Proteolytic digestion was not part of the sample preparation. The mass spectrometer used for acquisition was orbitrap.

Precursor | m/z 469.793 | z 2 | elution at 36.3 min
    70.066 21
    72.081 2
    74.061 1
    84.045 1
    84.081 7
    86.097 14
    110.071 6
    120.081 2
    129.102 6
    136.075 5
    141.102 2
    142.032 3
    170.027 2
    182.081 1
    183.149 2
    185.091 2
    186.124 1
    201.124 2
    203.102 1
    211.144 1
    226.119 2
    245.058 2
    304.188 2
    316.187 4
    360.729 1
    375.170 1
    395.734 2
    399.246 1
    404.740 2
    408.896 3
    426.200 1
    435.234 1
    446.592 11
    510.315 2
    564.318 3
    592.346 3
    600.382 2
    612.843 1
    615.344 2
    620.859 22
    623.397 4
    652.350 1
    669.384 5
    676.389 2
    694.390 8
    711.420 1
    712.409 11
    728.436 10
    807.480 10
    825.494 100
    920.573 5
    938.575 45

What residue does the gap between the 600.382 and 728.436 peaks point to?
Subtraction gives 128.054, which matches the residue mass of glutamine (Q) (128.059).

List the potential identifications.
1. LPQRKPSL: 99%

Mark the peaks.
m/z 316.19: y3
m/z 600.38: y5
m/z 728.44: y6
m/z 825.49: y7
m/z 211.14: b2
m/z 623.40: b5
m/z 360.73: b6++
m/z 807.48: b7
m/z 201.12: y2-H2O
m/z 711.42: y6-NH3
m/z 404.74: y7-NH3++
m/z 395.73: b7-NH3++
m/z 183.15: a2
m/z 938.58: p
m/z 185.09: int. PS
m/z 226.12: int. PQ
m/z 510.32: int. PQRK
m/z 70.07: immonium P
m/z 84.05: immonium Q-NH3
m/z 84.08: immonium K-NH3
m/z 86.10: immonium L/I

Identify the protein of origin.
cAMP-regulated phosphoprotein 19 (ARPP19, P56211), residues 98 to 105.

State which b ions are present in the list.
b2, b5, b6 and b7.

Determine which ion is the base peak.
The ion at m/z 825.494 is y7, corresponding to the last 7 residues (PQRKPSL), charge 1+.

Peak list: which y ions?
y3, y5, y6 and y7.